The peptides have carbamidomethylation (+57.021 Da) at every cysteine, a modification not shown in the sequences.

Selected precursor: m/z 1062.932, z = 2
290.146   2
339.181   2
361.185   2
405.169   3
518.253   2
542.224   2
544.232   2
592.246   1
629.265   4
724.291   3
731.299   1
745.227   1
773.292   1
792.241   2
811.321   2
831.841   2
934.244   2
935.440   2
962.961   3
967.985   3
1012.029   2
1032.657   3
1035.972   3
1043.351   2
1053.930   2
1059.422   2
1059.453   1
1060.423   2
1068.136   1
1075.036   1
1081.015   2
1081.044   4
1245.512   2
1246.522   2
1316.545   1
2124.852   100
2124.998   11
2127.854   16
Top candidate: AEFDQMSAWDDSLSHDDR, probability 90%
Modifications: none
Explained intensity: 62%
Backbone bonds with an ion: 8 of 17
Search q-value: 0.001
Source protein: Alkanesulfonate monooxygenase (CCNA_01227, A0A0H3C8Y1)
Residues: 132-149
Marked peaks:
y2: 290.146
y3: 405.169
y4: 542.224
y5: 629.265
y14++: 831.841
precursor-H2O++: 1053.930
y9: 1059.422
y9 M+1: 1060.423
y10: 1245.512
y10 M+1: 1246.522
y11: 1316.545
precursor: 2124.852

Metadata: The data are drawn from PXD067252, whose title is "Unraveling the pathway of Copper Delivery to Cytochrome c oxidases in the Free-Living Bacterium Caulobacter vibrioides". The analysed material came from Caulobacter vibrioides NA1000. Sample details: strain: NA1000; material: whole cells. Protease for the digest: trypsin. Instrument of acquisition: timsTOF Pro.